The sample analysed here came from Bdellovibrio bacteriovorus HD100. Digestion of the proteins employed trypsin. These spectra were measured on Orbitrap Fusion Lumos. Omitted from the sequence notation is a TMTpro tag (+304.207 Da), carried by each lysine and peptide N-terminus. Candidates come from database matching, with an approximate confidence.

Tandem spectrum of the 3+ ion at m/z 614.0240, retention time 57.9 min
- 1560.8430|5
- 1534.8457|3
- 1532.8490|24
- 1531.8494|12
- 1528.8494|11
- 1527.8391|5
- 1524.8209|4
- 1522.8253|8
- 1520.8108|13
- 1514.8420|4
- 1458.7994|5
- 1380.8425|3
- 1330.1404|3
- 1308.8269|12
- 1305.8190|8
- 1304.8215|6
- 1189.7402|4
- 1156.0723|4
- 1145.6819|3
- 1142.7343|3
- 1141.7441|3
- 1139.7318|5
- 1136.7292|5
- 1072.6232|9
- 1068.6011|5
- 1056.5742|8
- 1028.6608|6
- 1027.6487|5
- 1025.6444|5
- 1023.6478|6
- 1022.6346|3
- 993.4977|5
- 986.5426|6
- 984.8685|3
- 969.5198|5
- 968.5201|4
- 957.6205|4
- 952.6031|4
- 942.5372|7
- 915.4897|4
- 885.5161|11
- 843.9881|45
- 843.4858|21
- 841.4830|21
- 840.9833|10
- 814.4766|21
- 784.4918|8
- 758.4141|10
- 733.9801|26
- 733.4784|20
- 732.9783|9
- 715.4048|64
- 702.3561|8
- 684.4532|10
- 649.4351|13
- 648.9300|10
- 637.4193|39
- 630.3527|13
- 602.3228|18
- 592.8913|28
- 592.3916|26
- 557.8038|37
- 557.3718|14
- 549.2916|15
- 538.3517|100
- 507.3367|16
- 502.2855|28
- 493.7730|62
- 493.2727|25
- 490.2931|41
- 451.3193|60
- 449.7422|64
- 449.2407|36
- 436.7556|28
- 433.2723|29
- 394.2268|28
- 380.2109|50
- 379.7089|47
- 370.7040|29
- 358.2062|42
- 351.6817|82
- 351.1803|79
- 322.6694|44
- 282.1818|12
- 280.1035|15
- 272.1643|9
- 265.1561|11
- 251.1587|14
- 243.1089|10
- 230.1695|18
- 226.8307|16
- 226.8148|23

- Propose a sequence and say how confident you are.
  1) QGPQVAGNFVSK, probability 99%

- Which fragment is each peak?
  y1 = 451.3193, y2 = 538.3517, y3 = 637.4193, y4 = 784.4918, b1 = 433.2723, b2 = 490.2931, b4 = 715.4048, b5 = 814.4766, b6 = 885.5161, b7 = 942.5372, b8 = 1056.5742, int AGN = 243.1089

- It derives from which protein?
  Flagellar protein FlgN (B9G79_15680, A0A1Z3NBP8), residues 163 to 174.

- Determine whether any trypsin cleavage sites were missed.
  Missed cleavages: none.

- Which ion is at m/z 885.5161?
  m/z 885.5161 is due to b6, that is, the first 6 residues (QGPQVA), charge 1+.

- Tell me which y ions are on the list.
  y1, y2, y3 and y4.